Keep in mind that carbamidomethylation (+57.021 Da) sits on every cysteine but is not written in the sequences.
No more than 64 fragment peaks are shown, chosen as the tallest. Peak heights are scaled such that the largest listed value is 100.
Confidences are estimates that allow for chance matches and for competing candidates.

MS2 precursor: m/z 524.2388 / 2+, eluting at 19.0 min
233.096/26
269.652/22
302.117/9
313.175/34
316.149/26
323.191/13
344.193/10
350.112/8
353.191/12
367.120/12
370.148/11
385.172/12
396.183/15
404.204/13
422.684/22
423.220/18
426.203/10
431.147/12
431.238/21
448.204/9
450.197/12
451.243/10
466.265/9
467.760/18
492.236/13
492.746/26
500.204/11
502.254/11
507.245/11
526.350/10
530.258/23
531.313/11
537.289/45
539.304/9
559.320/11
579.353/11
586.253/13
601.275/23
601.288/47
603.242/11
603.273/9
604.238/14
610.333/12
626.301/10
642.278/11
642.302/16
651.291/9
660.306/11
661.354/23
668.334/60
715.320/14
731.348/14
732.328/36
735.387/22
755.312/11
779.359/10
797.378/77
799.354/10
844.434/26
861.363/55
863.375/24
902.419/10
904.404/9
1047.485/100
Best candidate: SVEMAM[Oxidation]AHR (0.99)
Molecular formula: C41H70N14O14S2
Calculated monoisotopic mass: 1046.4637 Da
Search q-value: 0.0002
Source protein: Aspartokinase (CCNA_00886, A0A0H3C6R1)
Protein positions: 219-227
Protein's organism: Caulobacter vibrioides
Precursor neutral mass: 1046.463 Da
Stretches of unproven order: S1-V2, M6-R9
Ion assignments:
233.096/26 "?"
269.652/22 "?"
302.117/9 "?"
313.175/34 "?"
316.149/26 "b3"
323.191/13 "?"
344.193/10 "?"
350.112/8 "?"
353.191/12 "?"
367.120/12 "?"
370.148/11 "?"
385.172/12 "?"
396.183/15 "?"
404.204/13 "?"
422.684/22 "?"
423.220/18 "?"
426.203/10 "?"
431.147/12 "?"
431.238/21 "?"
448.204/9 "?"
450.197/12 "?"
451.243/10 "?"
466.265/9 "?"
467.760/18 "?"
492.236/13 "?"
492.746/26 "?"
500.204/11 "?"
502.254/11 "?"
507.245/11 "?"
526.350/10 "?"
530.258/23 "y4"
531.313/11 "?"
537.289/45 "y5-CH4SO"
539.304/9 "?"
559.320/11 "?"
579.353/11 "?"
586.253/13 "?"
601.275/23 "?"
601.288/47 "y5"
603.242/11 "?"
603.273/9 "?"
604.238/14 "?"
610.333/12 "?"
626.301/10 "?"
642.278/11 "?"
642.302/16 "?"
651.291/9 "?"
660.306/11 "?"
661.354/23 "?"
668.334/60 "y6-CH4SO"
715.320/14 "?"
731.348/14 "?"
732.328/36 "y6"
735.387/22 "?"
755.312/11 "?"
779.359/10 "?"
797.378/77 "y7-CH4SO"
799.354/10 "?"
844.434/26 "?"
861.363/55 "y7"
863.375/24 "?"
902.419/10 "?"
904.404/9 "?"
1047.485/100 "?"

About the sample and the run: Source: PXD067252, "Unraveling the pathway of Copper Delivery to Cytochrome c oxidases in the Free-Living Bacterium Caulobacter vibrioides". Sampled organism(s): Caulobacter vibrioides NA1000. Sample details: strain: NA1000; material: whole cells. Protein cleavage by trypsin. The peptides were measured on timsTOF Pro.